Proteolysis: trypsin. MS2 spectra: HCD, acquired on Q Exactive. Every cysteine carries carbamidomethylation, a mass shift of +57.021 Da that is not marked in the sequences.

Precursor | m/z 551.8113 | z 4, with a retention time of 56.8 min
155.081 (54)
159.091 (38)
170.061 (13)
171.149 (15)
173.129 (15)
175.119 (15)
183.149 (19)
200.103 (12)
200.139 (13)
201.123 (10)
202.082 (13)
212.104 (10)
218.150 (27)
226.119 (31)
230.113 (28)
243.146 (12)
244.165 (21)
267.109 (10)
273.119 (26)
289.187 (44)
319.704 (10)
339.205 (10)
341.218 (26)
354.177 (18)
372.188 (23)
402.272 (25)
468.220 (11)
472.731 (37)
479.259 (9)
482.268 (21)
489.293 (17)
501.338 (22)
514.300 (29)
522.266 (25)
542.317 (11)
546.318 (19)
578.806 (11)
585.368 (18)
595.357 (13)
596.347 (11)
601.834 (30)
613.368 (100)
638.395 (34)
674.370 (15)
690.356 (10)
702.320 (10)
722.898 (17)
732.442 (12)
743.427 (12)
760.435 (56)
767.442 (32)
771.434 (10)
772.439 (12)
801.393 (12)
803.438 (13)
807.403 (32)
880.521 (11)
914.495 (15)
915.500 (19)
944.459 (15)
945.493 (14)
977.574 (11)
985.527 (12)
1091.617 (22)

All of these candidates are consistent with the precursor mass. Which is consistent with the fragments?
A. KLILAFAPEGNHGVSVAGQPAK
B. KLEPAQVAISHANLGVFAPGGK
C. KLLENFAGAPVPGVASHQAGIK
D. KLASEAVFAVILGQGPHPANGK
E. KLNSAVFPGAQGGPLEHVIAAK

KLNSAVFPGAQGGPLEHVIAAK, labeled E. Matches (b and y ions) = 1 for A, 0 for B, 0 for C, 0 for D and 20 for E.

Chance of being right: 98%
Identified fragments: 155.081 PG internal, 200.103 AQ internal, 200.139 y_2-H2O, 201.123 y_2-NH3, 202.082 NS internal, 212.104 GGP internal, 218.150 y_2, 226.119 PGA internal, 267.109 EH internal, 273.119 NSA internal, 289.187 y_3, 319.704 y_6++, 339.205 b_3-NH3, 354.177 PGAQ internal, 372.188 NSAV internal, 402.272 y_4, 468.220 PGAQGG internal, 479.259 LEHV internal, 482.268 y_15+++, 489.293 y_9++, 501.338 y_5, 514.300 b_5, 546.318 y_11++, 585.368 a_6, 595.357 b_6-H2O, 596.347 b_6-NH3, 601.834 y_12-NH3++, 613.368 b_6, 638.395 y_6, 674.370 y_14++, 722.898 y_15++, 732.442 a_7, 760.435 b_7, 767.442 y_7, 880.521 y_8, 914.495 b_9, 977.574 y_9, 985.527 b_10, 1091.617 y_11